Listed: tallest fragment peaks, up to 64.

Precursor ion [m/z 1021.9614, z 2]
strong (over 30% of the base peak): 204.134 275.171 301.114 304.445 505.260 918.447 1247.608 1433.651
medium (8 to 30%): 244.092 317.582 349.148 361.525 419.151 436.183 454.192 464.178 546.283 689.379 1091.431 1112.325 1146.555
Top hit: SSSGYQGETDLNDAITEAGK, 0.90
Modified residues: none
Molecular formula: C83H131N23O37
Theoretical neutral mass: 2041.9076 Da
Mass error: +0.3 ppm
Intensity explained: 63%
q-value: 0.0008
Protein: Sorting nexin-9 (SNX9, Q9Y5X1)
Measured neutral mass: 2041.908 Da
Cleavage: one end was not made by the enzyme
Fragment annotation: 204.134 is y2; 244.092 is b3-H2O; 275.171 is y3; 301.114 is b4-H2O; 349.148 is int(GYQ); 436.183 is int(SGYQ); 464.178 is b5-H2O; 505.260 is y5; 689.379 is y7; 918.447 is y9; 1146.555 is y11; 1247.608 is y12

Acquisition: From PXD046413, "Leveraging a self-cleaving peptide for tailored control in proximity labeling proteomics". The sample analysed here came from Homo sapiens. The sample: material: cells; extract: streptavidin pull-down of biotinylated proteins. Protease: trypsin. Instrument: Q Exactive HF. The peak lists were processed by MaxQuant, which moves fragments of known charge to their 1+ m/z.